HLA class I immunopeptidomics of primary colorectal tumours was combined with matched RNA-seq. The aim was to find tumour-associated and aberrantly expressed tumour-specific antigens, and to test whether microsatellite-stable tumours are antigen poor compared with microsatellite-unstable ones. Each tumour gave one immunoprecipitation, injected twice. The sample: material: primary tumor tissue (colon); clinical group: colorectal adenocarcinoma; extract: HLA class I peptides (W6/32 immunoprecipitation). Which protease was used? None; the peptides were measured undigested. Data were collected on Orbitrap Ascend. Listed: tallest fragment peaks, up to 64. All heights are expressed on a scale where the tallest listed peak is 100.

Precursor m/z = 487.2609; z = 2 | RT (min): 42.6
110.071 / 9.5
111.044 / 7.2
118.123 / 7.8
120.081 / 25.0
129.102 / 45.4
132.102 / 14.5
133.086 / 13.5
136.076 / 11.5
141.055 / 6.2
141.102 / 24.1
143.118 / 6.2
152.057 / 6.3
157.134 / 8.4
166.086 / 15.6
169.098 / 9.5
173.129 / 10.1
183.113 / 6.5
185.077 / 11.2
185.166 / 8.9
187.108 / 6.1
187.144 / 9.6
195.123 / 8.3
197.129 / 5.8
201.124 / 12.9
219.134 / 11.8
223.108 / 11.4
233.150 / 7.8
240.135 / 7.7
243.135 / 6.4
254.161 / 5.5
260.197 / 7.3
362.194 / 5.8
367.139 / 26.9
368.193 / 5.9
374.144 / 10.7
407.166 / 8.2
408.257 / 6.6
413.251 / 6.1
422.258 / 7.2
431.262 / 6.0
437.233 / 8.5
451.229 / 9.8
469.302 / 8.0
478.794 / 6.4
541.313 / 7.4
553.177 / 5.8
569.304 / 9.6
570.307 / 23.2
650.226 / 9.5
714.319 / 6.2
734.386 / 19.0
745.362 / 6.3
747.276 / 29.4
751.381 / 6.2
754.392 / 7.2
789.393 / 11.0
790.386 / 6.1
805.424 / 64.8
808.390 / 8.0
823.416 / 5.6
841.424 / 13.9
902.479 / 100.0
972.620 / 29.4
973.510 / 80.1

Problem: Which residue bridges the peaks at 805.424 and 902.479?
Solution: With a residue mass of 97.053, proline (P) matches the gap of 97.055.

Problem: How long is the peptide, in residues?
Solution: Its length is 9 residues.

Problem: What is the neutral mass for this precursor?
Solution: 972.507 Da, calculated as (m/z − 1.00728) × 2.

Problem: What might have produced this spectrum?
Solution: APAQTNMKL (confident, 99%)

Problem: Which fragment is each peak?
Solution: {"132.102": "y1 +L", "260.197": "y2 +K", "734.386": "y6", "805.424": "y7 +A", "902.479": "y8 +P", "169.098": "b2 +AP", "240.135": "b3 +A", "368.193": "b4 +Q", "714.319": "b7 +TNM", "451.229": "b5-H2O", "141.102": "a2", "973.510": "p"}

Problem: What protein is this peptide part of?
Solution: Zinc finger protein ZPR1 (ZPR1, O75312), residues 264 to 272.